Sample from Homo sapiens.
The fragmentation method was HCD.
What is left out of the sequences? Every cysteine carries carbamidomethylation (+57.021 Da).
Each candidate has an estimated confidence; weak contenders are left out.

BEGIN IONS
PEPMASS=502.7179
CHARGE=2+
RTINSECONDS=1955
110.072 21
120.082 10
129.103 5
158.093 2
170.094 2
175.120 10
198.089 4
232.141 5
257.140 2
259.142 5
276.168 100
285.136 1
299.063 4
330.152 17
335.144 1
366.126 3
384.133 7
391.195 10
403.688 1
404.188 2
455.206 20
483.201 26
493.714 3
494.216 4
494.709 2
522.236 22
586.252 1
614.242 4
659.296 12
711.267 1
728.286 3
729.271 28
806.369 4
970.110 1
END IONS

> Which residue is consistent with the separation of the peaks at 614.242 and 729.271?
Observed 115.029, residue mass 115.027, matched to aspartate (D).

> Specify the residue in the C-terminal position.
Arginine, written R.

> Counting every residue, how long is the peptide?
Number of residues: 8.

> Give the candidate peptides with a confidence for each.
[Gln->pyro-Glu]-QSFHMDTR
ID confidence: very strong, 99%

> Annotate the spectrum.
{"y1+": 175.12, "y2+": 276.17, "y3+": 391.20, "y4+": 522.24, "y5+": 659.30, "y5++": 330.15, "y6+": 806.37, "y6++": 403.69, "b4+": 483.20, "b5+": 614.24, "b6+": 729.27, "y1-NH3+": 158.09, "y2-NH3+": 259.14, "a4+": 455.21, "p-H2O++": 493.71, "FH-CO internal": 257.14, "FH internal": 285.14, "HMD internal": 384.13, "imm. H": 110.07, "imm. F": 120.08}

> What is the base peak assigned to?
m/z 276.168 = y2+; the last 2 residues (TR), charge 1+.

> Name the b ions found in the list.
b4, b5 and b6.